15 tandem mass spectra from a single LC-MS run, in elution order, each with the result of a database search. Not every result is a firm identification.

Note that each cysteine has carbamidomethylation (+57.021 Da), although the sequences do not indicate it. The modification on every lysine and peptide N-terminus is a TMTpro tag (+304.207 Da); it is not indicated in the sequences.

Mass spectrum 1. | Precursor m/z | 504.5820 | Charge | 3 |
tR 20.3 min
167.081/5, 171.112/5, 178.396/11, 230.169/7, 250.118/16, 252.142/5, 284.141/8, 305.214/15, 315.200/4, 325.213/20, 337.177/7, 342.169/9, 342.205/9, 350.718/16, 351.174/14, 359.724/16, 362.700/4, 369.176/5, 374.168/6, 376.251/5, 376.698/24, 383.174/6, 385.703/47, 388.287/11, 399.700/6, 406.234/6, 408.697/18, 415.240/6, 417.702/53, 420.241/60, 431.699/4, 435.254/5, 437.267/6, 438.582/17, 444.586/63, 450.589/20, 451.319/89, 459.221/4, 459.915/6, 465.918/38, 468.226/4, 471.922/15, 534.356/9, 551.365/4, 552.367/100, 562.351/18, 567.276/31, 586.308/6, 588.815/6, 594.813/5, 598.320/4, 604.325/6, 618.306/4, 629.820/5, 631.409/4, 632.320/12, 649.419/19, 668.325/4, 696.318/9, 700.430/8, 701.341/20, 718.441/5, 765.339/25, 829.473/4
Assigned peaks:
451.32  y1
552.37  y2
649.42  y3
325.21  y3++
420.24  b1
567.28  b2
696.32  b3
534.36  y2-H2O
631.41  y3-H2O
718.44  y4-H3PO4
359.72  y4-H3PO4++
632.32  b3-CH4SO
765.34  b4-H3PO4
668.33  a3
471.92  prec-H3PO4+++
305.21  cleaved tag
Sequences that fit: {"DM[+15.9949]ES[+79.9663]PTK": "99%"}
Matched intensity: 43% | Protein: Microtubule-associated protein 4 (MAP4, P27816) | Location: 277-283 | Precursor neutral mass: 1510.724 Da

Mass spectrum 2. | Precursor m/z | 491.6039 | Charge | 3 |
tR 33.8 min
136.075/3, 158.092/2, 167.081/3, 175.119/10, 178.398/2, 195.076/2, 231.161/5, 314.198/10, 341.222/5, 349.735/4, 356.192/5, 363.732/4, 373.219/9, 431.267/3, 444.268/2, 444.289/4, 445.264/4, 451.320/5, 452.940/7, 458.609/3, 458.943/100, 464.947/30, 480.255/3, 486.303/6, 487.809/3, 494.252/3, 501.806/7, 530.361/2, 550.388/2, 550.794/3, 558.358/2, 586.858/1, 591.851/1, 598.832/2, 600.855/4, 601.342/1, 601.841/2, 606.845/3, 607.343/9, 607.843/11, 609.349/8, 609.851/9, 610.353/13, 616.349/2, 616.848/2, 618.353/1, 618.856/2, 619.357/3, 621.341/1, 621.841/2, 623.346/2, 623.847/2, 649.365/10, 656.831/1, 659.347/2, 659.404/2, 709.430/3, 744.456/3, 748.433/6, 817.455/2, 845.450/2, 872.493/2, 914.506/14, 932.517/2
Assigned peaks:
175.12  y1
373.22  y3
486.30  y4
649.37  y5
748.43  y6
231.16  b1++
494.25  b5++
550.79  b6++
158.09  y1-NH3
356.19  y3-NH3
817.46  y7-H3PO4
914.51  y8-H3PO4
314.20  b3-H3PO4++
363.73  b4-H3PO4++
445.26  b5-H3PO4++
501.81  b6-H3PO4++
600.86  b8-H3PO4++
458.94  prec-H3PO4+++
136.08  immonium Y
Sequences that fit: {"RPS[+79.9663]VYLPTR": "99%"}
Matched intensity: 54% | Protein: DET1- and DDB1-associated protein 1 (DDA1, Q9BW61) | Location: 31-39 | Precursor neutral mass: 1471.790 Da

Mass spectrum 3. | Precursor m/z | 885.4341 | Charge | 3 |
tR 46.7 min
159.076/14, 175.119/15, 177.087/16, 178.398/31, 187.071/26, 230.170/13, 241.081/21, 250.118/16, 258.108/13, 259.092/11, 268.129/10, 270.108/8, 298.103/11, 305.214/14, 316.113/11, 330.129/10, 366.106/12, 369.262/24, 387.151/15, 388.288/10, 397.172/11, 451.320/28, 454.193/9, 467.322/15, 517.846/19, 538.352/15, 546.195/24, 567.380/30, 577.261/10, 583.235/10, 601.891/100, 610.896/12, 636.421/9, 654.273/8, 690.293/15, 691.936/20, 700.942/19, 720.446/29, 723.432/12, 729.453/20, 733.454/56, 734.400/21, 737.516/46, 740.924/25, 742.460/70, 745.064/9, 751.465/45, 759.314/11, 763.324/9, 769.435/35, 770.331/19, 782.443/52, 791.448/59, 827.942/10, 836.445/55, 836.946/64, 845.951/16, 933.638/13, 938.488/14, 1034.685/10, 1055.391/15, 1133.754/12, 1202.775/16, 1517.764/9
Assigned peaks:
177.09  y2
690.29  y7
1055.39  y10
737.52  b1
369.26  b1++
933.64  b3
467.32  b3++
1034.69  b4
517.85  b4++
1133.75  b5
567.38  b5++
159.08  y2-H2O
759.31  y8-H3PO4
1202.78  b6-H3PO4
601.89  b6-H3PO4++
700.94  b8-H3PO4++
740.92  b8-H2O++
751.47  b9-H3PO4++
791.45  b9-H2O++
258.11  int GEA
298.10  int EGE-H2O
316.11  int EGE
366.11  int S[+79.9663]PT
387.15  int EGEA
305.21  cleaved tag
Sequences that fit: {"KPVTVS[+79.9663]PTTPTS[+79.9663]PTEGEAS": "85%", "KPVTVS[+79.9663]PTT[+79.9663]PTSPTEGEAS": "5%"}
The fragments leave the site open.
Matched intensity: 41% | Protein: Cytoplasmic dynein 1 light intermediate chain 1 (DYNC1LI1, Q9Y6G9) | Location: 505-523 | Precursor neutral mass: 2653.280 Da

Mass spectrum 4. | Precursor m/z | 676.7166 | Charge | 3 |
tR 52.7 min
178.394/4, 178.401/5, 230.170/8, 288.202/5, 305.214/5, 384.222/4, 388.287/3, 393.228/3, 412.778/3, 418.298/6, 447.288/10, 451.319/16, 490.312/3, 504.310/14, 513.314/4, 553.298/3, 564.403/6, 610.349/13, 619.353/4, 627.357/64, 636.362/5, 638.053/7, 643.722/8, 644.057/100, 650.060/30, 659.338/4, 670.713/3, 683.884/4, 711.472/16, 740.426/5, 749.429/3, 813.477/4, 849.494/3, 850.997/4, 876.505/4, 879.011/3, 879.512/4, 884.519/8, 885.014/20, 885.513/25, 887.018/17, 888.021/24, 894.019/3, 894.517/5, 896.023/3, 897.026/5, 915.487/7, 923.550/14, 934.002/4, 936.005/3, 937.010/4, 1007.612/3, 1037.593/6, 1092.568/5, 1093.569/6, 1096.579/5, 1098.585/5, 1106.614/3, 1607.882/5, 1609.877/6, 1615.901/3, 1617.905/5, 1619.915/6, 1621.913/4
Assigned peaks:
451.32  y1
564.40  y2
711.47  y3
923.55  y5
1037.59  y6
412.78  b2++
553.30  b4++
659.34  b6++
1106.61  y7-H3PO4
447.29  b3-H3PO4++
1007.61  b4-H3PO4
504.31  b4-H3PO4++
610.35  b6-H3PO4++
683.88  b7-H3PO4++
740.43  b8-H3PO4++
644.06  prec-H3PO4+++
670.71  prec-H2O+++
305.21  cleaved tag
Sequences that fit: {"SKS[+79.9663]NPDFLK": "90%", "S[+79.9663]KSNPDFLK": "5%"}
The fragments leave the site open.
Matched intensity: 38% | Protein: Myosin phosphatase Rho-interacting protein (MPRIP, Q6WCQ1) | Location: 991-999 | Precursor neutral mass: 2027.128 Da

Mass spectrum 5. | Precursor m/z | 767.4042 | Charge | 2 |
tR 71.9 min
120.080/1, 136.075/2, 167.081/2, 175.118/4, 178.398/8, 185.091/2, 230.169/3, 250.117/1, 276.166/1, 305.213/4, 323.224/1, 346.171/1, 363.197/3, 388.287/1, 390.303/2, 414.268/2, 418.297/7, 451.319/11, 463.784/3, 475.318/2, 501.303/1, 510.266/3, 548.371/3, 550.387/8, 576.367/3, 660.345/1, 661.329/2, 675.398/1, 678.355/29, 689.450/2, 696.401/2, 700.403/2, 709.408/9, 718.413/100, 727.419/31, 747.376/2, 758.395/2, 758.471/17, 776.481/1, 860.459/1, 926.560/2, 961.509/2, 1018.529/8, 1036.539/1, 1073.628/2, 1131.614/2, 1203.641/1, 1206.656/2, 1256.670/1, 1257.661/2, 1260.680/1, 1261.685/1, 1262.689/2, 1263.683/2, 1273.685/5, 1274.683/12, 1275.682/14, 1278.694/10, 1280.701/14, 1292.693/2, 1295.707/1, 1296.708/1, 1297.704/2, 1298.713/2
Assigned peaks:
175.12  y1
276.17  y2
363.20  y3
510.27  y4
678.36  y6
418.30  b1
475.32  b2
576.37  b3
689.45  b4
346.17  y3-NH3
660.35  y6-H2O
661.33  y6-NH3
747.38  y7-H3PO4
860.46  y8-H3PO4
961.51  y9-H3PO4
1018.53  y10-H3PO4
758.47  b5-H3PO4
926.56  b7-H3PO4
1073.63  b8-H3PO4
390.30  a1
548.37  a3
718.41  prec-H3PO4++
758.40  prec-H2O++
120.08  immonium F
305.21  cleaved tag
Sequences that fit: {"LGTLS[+79.9663]PAFSTR": "99%"}
Matched intensity: 54% | Protein: Staphylococcal nuclease domain-containing protein 1 (SND1, Q7KZF4) | Location: 777-787 | Precursor neutral mass: 1532.794 Da

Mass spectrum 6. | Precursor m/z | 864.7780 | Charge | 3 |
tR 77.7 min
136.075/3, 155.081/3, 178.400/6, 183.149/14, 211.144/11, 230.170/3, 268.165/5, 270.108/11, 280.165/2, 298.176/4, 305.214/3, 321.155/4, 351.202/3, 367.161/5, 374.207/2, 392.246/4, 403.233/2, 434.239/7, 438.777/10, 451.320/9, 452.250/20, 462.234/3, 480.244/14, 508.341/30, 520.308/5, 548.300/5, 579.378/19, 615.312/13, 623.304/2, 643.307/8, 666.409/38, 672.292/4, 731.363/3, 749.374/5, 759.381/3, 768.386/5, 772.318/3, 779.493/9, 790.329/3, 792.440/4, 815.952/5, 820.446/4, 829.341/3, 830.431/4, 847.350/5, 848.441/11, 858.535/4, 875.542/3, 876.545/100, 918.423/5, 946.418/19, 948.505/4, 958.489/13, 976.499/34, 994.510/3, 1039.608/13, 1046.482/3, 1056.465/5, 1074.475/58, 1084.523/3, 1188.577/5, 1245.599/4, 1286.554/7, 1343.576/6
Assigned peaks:
451.32  y1
508.34  y2
579.38  y3
666.41  y4
779.49  y5
876.55  y6
438.78  y6++
1039.61  y7
520.31  y7++
392.25  b1
790.33  b5
847.35  b6
946.42  b7
1074.48  b8
1286.55  b10
1343.58  b11
858.54  y6-H2O
548.30  b3-H3PO4
772.32  b5-H2O
749.37  b6-H3PO4
829.34  b6-H2O
848.44  b7-H3PO4
976.50  b8-H3PO4
1056.47  b8-H2O
1188.58  b10-H3PO4
1245.60  b11-H3PO4
918.42  a7
1046.48  a8
155.08  int GP
183.15  int PL-CO
211.14  int PL
268.17  int GPL
270.11  int PDG
280.17  int PLS-H2O
298.18  int PLS
367.16  int PDGP
374.21  int PLY
480.24  int PDGPL
643.31  int PDGPLY
136.08  immonium Y
305.21  cleaved tag
Sequences that fit: {"SSS[+79.9663]GSGVQPDGPLYPLSAGK": "55%", "SS[+79.9663]SGSGVQPDGPLYPLSAGK": "40%"}
The fragments leave the site open.
Protein: Ubiquitin carboxyl-terminal hydrolase 45 (USP45, Q70EL2) | Location: 522-541 | Precursor neutral mass: 2591.312 Da

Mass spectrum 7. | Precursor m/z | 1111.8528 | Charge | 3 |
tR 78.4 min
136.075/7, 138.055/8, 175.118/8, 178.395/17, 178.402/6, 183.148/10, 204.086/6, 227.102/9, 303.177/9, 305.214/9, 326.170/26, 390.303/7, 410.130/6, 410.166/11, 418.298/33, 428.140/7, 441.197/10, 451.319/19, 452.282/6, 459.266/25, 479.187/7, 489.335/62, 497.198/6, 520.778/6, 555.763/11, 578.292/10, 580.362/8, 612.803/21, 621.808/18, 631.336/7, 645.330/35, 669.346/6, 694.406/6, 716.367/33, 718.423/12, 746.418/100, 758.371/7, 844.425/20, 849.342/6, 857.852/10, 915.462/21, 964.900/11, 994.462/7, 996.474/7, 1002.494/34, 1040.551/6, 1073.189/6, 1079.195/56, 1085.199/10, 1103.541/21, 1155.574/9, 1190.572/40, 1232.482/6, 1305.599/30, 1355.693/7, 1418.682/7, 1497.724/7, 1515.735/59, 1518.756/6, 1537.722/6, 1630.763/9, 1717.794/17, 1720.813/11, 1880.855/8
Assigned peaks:
175.12  y1
303.18  y2
459.27  y4
645.33  y6
716.37  y7
844.43  y8
915.46  y9
1002.49  y10
1103.54  y11
1190.57  y12
1305.60  y13
1418.68  y14
1515.74  y15
758.37  y15++
1630.76  y16
1717.79  y17
1880.86  y18
418.30  b1
489.34  b2
746.42  b4
1497.72  y15-H2O
1040.55  b7-H3PO4
1155.57  b8-H3PO4
1355.69  b10-H3PO4
1518.76  b11-H3PO4
1720.81  b13-H3PO4
390.30  a1
718.42  a4
1079.20  prec-H3PO4+++
326.17  int DPL
441.20  int DPLD
136.08  immonium Y
305.21  cleaved tag
Sequences that fit: {"IAPCPS[+79.9663]QDSLYSDPLDSTSAQAGEGVQR": "99%"}
Matched intensity: 73% | Protein: Docking protein 1 (DOK1, Q99704) | Location: 305-332 | Precursor neutral mass: 3332.537 Da

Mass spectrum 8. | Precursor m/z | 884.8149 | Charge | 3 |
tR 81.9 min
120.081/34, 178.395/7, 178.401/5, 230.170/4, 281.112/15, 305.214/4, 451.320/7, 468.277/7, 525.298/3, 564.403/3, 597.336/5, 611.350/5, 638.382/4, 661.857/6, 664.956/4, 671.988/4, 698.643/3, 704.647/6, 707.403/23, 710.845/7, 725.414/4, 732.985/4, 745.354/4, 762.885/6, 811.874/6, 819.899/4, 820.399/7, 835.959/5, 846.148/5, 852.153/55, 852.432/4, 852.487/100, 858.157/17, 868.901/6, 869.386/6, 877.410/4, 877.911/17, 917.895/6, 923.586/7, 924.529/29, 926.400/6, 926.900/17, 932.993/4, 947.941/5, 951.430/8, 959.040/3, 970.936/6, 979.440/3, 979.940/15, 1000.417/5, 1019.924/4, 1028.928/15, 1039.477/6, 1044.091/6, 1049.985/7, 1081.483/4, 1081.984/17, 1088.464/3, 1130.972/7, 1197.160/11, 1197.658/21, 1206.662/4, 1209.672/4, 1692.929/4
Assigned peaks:
451.32  y1
564.40  y2
923.59  y5
924.53  y14++
468.28  b1
525.30  b2
638.38  b3
959.04  y15-H3PO4++
1044.09  y17-H3PO4++
707.40  b4-H3PO4
852.15  prec-H3PO4+++
305.21  cleaved tag
852.49  prec-H3PO4+++ M+1
Sequences that fit: {"YGLS[+79.9663]PGPVTESTRPVYLK": "80%", "YGLSPGPVTES[+79.9663]TRPVYLK": "5%", "something else": "15%"}
The fragments leave the site open.
Protein: Inner nuclear membrane protein Man1 (LEMD3, Q9Y2U8) | Location: 24-41 | Precursor neutral mass: 2651.423 Da

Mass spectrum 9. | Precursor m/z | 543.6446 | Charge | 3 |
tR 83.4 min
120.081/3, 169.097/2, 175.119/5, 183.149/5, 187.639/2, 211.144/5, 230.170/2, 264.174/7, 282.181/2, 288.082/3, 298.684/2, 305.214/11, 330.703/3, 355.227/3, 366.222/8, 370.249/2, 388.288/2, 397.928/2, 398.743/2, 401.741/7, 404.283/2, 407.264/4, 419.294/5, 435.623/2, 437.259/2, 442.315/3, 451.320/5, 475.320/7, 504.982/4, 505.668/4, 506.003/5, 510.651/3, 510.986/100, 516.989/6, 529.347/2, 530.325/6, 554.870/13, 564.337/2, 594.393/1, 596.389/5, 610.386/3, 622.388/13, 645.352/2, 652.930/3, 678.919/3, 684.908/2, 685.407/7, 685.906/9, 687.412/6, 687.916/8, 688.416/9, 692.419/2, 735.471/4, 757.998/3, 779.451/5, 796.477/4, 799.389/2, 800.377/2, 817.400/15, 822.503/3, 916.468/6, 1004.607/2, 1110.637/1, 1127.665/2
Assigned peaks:
175.12  y1
264.17  y4++
404.28  b1
475.32  b2
622.39  b3
735.47  b4
822.50  b5
298.68  y5-H3PO4++
355.23  y6-H3PO4++
796.48  y7-H3PO4
398.74  y7-H3PO4++
1127.67  y10-H3PO4
564.34  y10-H3PO4++
1004.61  b7-H3PO4
678.92  b10-H3PO4++
594.39  a3
510.99  prec-H3PO4+++
120.08  immonium F
305.21  cleaved tag
Sequences that fit: {"VAFISLS[+79.9663]PVRR": "99%"}
Matched intensity: 47% | Protein: Ubinuclein-2 (UBN2, Q6ZU65) | Location: 7-17 | Precursor neutral mass: 1627.912 Da

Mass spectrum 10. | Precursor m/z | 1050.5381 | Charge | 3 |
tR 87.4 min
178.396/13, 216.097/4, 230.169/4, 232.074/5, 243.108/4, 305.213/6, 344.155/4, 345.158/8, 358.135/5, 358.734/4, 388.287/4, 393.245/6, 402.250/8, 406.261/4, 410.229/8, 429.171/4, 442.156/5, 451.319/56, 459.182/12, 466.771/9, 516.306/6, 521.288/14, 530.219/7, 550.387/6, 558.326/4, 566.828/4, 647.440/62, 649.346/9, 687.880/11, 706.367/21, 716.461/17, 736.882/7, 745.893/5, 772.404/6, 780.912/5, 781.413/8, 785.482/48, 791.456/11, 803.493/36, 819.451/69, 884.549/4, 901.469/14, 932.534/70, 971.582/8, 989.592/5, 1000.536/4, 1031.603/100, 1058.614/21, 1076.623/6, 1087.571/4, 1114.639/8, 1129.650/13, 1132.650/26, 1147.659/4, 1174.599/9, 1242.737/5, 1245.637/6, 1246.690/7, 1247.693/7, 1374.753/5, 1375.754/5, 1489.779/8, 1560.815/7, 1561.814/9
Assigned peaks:
451.32  y1
550.39  y2
647.44  y3
901.47  y5
1000.54  y6
1087.57  y7
1174.60  y8
1245.64  y9
406.26  b1
521.29  b2
649.35  b3
706.37  b4
819.45  b5
932.53  b6
1031.60  b7
1132.65  b8
1246.69  b9
1374.75  b10
1489.78  b11
1560.82  b12
716.46  y4-H3PO4
358.73  y4-H3PO4++
803.49  y5-H3PO4
402.25  y5-H3PO4++
989.59  y7-H3PO4
1076.62  y8-H3PO4
1147.66  y9-H3PO4
1114.64  b8-H2O
791.46  a5
216.10  int TN
232.07  int AC
243.11  int NQ
344.16  int TNQ
345.16  int CAL
358.14  int NQD
429.17  int NQDA
459.18  int TNQD
305.21  cleaved tag
1247.69  b9 M+1
1375.75  b10 M+1
1561.81  b12 M+1
Sequences that fit: {"TDQGILVTNQDACALASSVSS[+79.9663]PVK": "99%"}
Matched intensity: 76% | Protein: MAX gene-associated protein (MGA, Q8IWI9) | Location: 36-59 | Precursor neutral mass: 3148.592 Da

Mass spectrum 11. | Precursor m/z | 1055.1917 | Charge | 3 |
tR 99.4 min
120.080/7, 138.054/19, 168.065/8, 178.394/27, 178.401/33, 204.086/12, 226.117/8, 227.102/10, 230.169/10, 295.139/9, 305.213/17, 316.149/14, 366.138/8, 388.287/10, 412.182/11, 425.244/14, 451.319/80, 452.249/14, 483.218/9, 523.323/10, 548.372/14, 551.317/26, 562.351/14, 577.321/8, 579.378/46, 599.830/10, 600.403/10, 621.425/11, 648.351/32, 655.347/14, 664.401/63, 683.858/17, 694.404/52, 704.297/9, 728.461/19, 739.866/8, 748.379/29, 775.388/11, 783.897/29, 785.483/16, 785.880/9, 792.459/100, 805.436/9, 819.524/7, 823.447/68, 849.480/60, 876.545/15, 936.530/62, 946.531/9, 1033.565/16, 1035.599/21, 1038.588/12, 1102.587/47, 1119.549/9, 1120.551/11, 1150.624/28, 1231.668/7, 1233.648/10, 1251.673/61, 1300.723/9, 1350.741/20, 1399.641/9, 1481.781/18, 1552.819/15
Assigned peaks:
451.32  y1
579.38  y2
694.40  y3
823.45  y4
936.53  y5
1035.60  y6
1150.62  y7
1251.67  y8
1350.74  y9
1481.78  y10
1552.82  y11
452.25  b1
551.32  b2
664.40  b3
792.46  b4
849.48  b5
946.53  b6
1033.57  b7
562.35  y2-NH3
805.44  y4-H2O
600.40  b3-CH4SO
728.46  b4-CH4SO
785.48  b5-CH4SO
1102.59  b8-H3PO4
523.32  a2
226.12  int PQ
316.15  int VTD
412.18  int PQGE
483.22  int PQGEA
305.21  cleaved tag
Sequences that fit: {"M[+15.9949]VIQGPSS[+79.9663]PQGEAMVTDVLEDQK": "98%"}
Matched intensity: 67% | Protein: TP53-binding protein 1 (TP53BP1, Q12888) | Location: 1107-1129 | Precursor neutral mass: 3162.553 Da

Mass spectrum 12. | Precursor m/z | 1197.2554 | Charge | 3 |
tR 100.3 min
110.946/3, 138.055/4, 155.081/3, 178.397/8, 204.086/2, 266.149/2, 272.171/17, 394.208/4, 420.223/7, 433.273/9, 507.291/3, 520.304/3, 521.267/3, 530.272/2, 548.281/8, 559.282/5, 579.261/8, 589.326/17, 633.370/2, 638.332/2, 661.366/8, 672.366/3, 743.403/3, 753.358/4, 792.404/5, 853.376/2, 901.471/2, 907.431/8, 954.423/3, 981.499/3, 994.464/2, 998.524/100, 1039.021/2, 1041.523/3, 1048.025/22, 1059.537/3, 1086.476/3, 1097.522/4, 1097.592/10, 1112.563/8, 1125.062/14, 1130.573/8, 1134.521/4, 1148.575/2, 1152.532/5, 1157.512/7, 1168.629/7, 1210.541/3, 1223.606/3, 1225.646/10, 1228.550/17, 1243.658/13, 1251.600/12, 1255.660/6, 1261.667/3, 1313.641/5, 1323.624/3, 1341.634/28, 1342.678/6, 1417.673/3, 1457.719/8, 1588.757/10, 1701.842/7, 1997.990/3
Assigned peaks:
272.17  y2
559.28  y5
672.37  y6
743.40  y7
901.47  y9
998.52  y10
1097.59  y11
1168.63  y12
1255.66  y13
1457.72  y15
1588.76  y16
1701.84  y17
1997.99  y20
1048.03  y21++
1125.06  y23++
433.27  b1
520.30  b2
1086.48  b7
1157.51  b8
1228.55  b9
1341.63  b10
981.50  y10-NH3
1039.02  y21-H2O++
589.33  b3-H3PO4
853.38  b5-H2O
954.42  b6-H2O
1059.54  b8-H3PO4
1130.57  b9-H3PO4
1210.54  b9-H2O
1243.66  b10-H3PO4
1323.62  b10-H2O
1313.64  a10
155.08  int PG
266.15  int PPA
394.21  int PPAQ
420.22  int PGPPA
507.29  int PPAQL
548.28  int PGPPAQ
638.33  int PPAQLM
Sequences that fit: {"QSS[+79.9663]PSTNAALPGPPAQLMDSSAVPGTALGTEPR": "98%"}
Matched intensity: 75% | Protein: Helicase ARIP4 (RAD54L2, Q9Y4B4) | Location: 1193-1225 | Precursor neutral mass: 3588.744 Da

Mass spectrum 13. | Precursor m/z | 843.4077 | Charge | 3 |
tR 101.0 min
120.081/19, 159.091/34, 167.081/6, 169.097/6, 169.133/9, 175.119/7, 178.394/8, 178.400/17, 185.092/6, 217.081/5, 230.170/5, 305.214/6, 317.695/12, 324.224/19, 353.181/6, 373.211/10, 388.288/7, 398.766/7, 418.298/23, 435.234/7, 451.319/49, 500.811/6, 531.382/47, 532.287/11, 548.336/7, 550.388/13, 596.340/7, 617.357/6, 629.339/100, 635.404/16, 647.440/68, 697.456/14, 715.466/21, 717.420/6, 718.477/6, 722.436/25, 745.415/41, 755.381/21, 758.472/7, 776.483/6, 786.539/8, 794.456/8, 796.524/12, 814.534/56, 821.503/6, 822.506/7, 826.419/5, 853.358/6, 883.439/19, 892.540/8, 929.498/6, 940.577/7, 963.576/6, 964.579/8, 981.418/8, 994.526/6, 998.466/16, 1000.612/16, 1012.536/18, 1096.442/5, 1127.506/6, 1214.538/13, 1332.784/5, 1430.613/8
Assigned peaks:
175.12  y1
435.23  y3
532.29  y4
629.34  y5
853.36  y7
981.42  y9
1096.44  y10
418.30  b1
531.38  b2
715.47  b4
814.53  b5
1000.61  b6
755.38  y7-H3PO4
826.42  y8-H3PO4
883.44  y9-H3PO4
998.47  y10-H3PO4
1127.51  y11-H3PO4
1214.54  y12-H3PO4
1430.61  y14-H3PO4
697.46  b4-H2O
796.52  b5-H2O
786.54  a5
167.08  int PS-H2O
185.09  int PS
217.08  int SE
159.09  immonium W
305.21  cleaved tag
Sequences that fit: {"LLPSVWSESEDGAGS[+79.9663]PPPYR": "99%"}
Matched intensity: 51% | Protein: Methyl-CpG-binding domain protein 1 (MBD1, Q9UIS9) | Location: 385-404 | Precursor neutral mass: 2527.201 Da

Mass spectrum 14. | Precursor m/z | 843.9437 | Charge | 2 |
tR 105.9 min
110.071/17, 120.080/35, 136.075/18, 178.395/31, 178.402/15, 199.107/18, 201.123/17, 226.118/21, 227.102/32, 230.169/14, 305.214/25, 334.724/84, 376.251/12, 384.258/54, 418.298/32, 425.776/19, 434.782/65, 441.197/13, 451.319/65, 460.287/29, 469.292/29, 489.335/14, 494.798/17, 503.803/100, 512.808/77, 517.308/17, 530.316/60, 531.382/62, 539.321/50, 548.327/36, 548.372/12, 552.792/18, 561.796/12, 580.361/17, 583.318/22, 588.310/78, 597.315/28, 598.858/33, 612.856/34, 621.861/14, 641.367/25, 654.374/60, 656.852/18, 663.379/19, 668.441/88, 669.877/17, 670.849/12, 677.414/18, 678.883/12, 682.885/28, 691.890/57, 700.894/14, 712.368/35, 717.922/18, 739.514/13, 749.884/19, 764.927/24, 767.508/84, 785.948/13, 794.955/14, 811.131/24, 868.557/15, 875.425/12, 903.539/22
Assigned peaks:
418.30  b1
531.38  b2
668.44  b3
767.51  b4
868.56  b5
561.80  b7++
597.32  b8++
670.85  b9++
749.88  b11++
469.29  b6-H3PO4++
512.81  b7-H3PO4++
552.79  b7-H2O++
548.33  b8-H3PO4++
588.31  b8-H2O++
621.86  b9-H3PO4++
712.37  b10-H2O++
700.89  b11-H3PO4++
739.51  a4
794.96  prec-H3PO4++
110.07  immonium H
120.08  immonium F
305.21  cleaved tag
Sequences that fit: {"LIHVTS[+79.9663]SAFTGLG": "70%", "LIHVTSS[+79.9663]AFTGLG": "25%"}
The fragments leave the site open.
Protein: Unconventional myosin-XIX (MYO19, Q96H55) | Location: 958-970 | Precursor neutral mass: 1685.873 Da

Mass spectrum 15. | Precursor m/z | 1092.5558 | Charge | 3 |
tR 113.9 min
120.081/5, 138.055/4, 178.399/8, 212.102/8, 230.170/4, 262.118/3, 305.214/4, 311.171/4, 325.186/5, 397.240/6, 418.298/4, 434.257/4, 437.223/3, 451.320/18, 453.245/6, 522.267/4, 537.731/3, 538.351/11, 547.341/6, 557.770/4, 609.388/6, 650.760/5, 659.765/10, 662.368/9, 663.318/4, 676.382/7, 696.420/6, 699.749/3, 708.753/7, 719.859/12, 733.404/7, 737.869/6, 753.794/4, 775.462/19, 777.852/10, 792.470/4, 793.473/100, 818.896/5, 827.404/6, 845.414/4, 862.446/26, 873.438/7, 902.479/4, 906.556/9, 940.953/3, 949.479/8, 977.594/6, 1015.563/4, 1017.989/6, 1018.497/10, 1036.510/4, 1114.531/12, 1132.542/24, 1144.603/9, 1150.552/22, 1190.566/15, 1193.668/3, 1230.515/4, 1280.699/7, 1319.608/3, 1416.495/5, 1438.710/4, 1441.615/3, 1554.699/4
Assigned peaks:
451.32  y1
538.35  y2
609.39  y3
696.42  y4
793.47  y5
397.24  y5++
906.56  y6
977.59  y7
1193.67  y9
1280.70  y10
418.30  b1
547.34  b2
662.37  b3
733.40  b4
862.45  b5
949.48  b6
1036.51  b7
1150.55  b8
775.46  y5-H2O
1018.50  b7-H2O
1132.54  b8-H2O
212.10  int NP
325.19  int PNL
453.25  int PNLQ
305.21  cleaved tag
Sequences that fit: {"LEDAESSNPNLQS[+79.9663]LLSTDALPSASK": "65%", "LEDAESS[+79.9663]NPNLQSLLSTDALPSASK": "20%", "LEDAESSNPNLQSLLS[+79.9663]TDALPSASK": "15%"}
The fragments leave the site open.
Protein: Histone chaperone ASF1A (ASF1A, Q9Y294) | Location: 160-184 | Precursor neutral mass: 3274.646 Da

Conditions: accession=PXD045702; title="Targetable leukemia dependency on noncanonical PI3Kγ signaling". The biological material was derived from Homo sapiens. The sample: extract: phosphopeptide enrichment (Fe-NTA). Proteins were proteolysed with trypsin. Precursors were fragmented using HCD; instrument: Orbitrap Fusion Lumos.